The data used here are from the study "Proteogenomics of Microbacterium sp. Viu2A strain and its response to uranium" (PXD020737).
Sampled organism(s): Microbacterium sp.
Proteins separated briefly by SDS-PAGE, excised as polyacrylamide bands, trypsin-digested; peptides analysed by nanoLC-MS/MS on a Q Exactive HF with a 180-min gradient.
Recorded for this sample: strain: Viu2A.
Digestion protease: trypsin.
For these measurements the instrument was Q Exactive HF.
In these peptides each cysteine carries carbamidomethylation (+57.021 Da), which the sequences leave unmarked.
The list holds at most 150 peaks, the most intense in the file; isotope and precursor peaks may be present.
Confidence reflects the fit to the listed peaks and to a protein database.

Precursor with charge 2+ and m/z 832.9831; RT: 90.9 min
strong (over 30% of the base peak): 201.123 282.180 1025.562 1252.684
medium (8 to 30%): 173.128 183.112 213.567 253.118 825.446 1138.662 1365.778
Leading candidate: VTVLNLTVHAIDIEK [0.90]
Modifications: none
Calculated monoisotopic mass: 1663.9509 Da
Precursor mass error: +0.5 ppm
Matched intensity: 91%
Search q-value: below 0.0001
Protein match: Large ribosomal subunit protein uL3 (rplC, A0AAJ5V914)
Position in protein: 179-193
Measured neutral mass: 1663.952 Da
Identified fragments:
173.128,a2
183.112,b2-H2O
201.123,b2
282.180,b3-H2O
825.446,y7
1025.562,y9
1138.662,y10
1252.684,y11
1365.778,y12